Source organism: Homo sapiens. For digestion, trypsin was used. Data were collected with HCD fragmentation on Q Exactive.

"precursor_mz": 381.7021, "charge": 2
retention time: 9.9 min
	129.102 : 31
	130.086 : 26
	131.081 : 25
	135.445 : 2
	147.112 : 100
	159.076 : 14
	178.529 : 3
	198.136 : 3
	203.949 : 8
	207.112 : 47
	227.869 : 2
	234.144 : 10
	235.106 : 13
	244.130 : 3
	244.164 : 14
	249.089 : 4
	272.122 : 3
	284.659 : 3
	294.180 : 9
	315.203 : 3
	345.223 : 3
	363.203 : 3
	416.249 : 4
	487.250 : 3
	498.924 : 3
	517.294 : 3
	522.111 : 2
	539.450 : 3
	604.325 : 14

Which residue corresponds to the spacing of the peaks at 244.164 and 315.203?
Gap of 71.039 observed, consistent with residue mass 71.037 for alanine (A).

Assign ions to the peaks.
147.11 -> y1; 244.16 -> y2; 315.20 -> y3; 416.25 -> y4; 517.29 -> y5; 604.33 -> y6; 159.08 -> b2; 129.10 -> y1-H2O; 130.09 -> y1-NH3; 131.08 -> a2

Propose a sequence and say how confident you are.
1. SASTTAPK [99%]

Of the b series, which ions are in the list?
b2.

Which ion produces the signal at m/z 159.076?
The m/z 159.076 peak is b2, meaning the first 2 residues (SA), charge 1+.

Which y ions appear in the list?
y1, y2, y3, y4, y5 and y6.

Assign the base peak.
m/z 147.112 is labelled y1, which refers to the last residue (K), charge 1+.